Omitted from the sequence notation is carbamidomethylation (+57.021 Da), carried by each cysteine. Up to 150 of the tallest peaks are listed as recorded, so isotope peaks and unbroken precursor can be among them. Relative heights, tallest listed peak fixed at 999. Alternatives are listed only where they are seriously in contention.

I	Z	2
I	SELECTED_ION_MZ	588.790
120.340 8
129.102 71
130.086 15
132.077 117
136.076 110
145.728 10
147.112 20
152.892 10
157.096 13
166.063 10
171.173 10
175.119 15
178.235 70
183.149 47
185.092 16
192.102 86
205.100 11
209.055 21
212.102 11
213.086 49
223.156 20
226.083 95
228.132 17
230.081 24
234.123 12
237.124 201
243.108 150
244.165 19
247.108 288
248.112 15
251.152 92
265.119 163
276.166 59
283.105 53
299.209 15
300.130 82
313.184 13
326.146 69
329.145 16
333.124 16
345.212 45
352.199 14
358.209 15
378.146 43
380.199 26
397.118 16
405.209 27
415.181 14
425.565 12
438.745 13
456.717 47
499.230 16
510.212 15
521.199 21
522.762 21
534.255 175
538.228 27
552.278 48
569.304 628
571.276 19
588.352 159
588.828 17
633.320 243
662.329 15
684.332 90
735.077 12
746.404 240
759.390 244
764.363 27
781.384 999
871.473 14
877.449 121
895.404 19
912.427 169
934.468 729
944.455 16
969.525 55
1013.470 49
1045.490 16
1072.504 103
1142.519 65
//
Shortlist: {"NQGMLVEETR": "99%"}
Theoretical neutral mass: 1175.5605 Da; Intensity explained: 30%; Bonds covered: 8 of 9; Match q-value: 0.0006; Observed mass: 1175.565 Da; Residues whose order the peaks leave open: N1-Q2
Peaks accounted for: y1 at 175.12, b2-NH3 at 226.08, b2 at 243.11, y2 at 276.17, b3-NH3 at 283.11, b3 at 300.13, y3 at 405.21, y9-H2O²⁺ at 522.76, y4 at 534.26, y5 at 633.32, y6 at 746.40, y7 at 877.45, y8 at 934.47, y9-NH3 at 1045.49

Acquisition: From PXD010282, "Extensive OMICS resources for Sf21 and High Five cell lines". The study covers Spodoptera frugiperda and Trichoplusia ni. Recorded for this sample: strain: High Five; material: cells; extract: tryptic peptides, high pH reversed-phase prefractionated; method: MaxQuant Andromeda peak list, HCD FTMS. Protease used: trypsin. Charge deconvolution was applied to those fragments whose charge was readable.